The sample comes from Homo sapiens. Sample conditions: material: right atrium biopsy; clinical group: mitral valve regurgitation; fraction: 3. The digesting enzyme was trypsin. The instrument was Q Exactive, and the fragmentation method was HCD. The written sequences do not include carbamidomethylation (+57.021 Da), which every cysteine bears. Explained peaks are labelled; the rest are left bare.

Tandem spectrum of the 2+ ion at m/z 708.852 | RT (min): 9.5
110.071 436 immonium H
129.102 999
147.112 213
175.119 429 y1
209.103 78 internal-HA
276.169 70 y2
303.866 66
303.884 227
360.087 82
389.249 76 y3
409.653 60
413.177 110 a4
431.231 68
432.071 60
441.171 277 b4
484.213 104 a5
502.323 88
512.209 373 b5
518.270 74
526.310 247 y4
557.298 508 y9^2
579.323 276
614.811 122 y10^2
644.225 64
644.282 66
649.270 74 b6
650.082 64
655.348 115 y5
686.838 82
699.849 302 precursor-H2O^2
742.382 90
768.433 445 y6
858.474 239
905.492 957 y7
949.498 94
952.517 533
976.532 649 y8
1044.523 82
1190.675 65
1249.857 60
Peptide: TSDHAHLEHITR
Confidence: 0.99
Molecular formula: C59H93N21O20; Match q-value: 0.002; Source protein: ATP-dependent 6-phosphofructokinase, muscle type (PFKM, P08237); Location: 761-772; Protein's organism: Homo sapiens; Measured neutral mass: 1415.689 Da; Peptide ends: one end was not made by the enzyme